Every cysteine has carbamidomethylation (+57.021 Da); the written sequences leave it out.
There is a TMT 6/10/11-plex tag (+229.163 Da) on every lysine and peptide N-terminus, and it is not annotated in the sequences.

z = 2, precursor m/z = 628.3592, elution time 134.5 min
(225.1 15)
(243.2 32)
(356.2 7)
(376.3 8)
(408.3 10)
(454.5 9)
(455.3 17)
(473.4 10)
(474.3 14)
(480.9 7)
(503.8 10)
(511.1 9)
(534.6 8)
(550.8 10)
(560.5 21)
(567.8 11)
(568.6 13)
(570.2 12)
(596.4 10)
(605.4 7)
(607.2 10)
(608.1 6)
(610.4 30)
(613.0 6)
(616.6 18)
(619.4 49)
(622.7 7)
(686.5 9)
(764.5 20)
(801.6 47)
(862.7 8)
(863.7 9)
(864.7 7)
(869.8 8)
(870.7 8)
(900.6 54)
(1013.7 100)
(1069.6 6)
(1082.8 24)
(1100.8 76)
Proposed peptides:
1. ITLEDVISH	99%
Mods: only the fixed ones
Chemical formula: C53[13C]4H95N12[15N]O18
Error: +1.3 ppm
Matched intensity: 59%
Protein match: Ras GTPase-activating-like protein IQGAP2 (IQGAP2, Q13576)
Termini: one end was not made by the enzyme
Assigned peaks: {"225.1": "y2-H2O", "243.2": "y2", "356.2": "y3", "455.3": "y4", "570.2": "y5", "619.4": "parent-H2O++", "686.5": "b4", "801.6": "b5", "900.6": "b6", "1013.7": "b7", "1082.8": "b8-H2O", "1100.8": "b8"}

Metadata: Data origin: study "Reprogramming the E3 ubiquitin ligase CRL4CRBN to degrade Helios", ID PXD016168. Sample source (organism): Homo sapiens. Digestion of the proteins employed trypsin. MS instrument: Orbitrap Fusion Lumos | fragmentation: CID. The fragment scans are low resolution (about ±0.5 m/z).